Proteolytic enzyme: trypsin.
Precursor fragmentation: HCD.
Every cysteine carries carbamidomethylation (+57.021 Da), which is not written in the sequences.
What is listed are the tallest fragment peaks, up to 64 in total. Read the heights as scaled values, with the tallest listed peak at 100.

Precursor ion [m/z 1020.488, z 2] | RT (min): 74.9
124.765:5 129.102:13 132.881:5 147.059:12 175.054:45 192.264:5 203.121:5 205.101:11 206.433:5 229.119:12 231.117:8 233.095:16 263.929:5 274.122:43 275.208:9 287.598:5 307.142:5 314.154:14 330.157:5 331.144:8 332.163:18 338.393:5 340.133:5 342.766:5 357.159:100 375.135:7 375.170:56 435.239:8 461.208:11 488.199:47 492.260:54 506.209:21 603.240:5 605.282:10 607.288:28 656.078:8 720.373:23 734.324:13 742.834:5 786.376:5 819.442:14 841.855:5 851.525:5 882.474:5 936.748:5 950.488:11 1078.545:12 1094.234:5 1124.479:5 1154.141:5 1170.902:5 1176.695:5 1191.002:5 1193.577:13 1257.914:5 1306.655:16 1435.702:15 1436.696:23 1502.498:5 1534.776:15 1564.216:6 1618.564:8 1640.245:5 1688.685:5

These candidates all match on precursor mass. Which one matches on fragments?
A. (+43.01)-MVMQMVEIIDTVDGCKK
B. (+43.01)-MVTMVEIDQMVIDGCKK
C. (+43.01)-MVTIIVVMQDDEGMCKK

Select B ((+43.01)-MVTMVEIDQMVIDGCKK). Matched b and y ions: 6 for A, 18 for B and 5 for C.

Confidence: 99%
Annotation: y2 at 275.208, y3 at 435.239, y4 at 492.260, y5 at 607.288, y6 at 720.373, y7 at 819.442, y8 at 950.488, y9 at 1078.545, y10 at 1193.577, y11 at 1306.655, y12 at 1435.702, y13 at 1534.776, b1 at 175.054, b2 at 274.122, b3 at 375.170, b4 at 506.209, b5 at 605.282, b6 at 734.324, y1-H2O at 129.102, b3-H2O at 357.159, b4-H2O at 488.199, a1 at 147.059, internal MV-CO at 203.121, internal TM-CO at 205.101, internal VE at 229.119, internal MV at 231.117, internal TM at 233.095, internal VTM-H2O at 314.154, internal VTM at 332.163, internal DQM at 375.135, internal TMVE at 461.208, y12 M+1 at 1436.696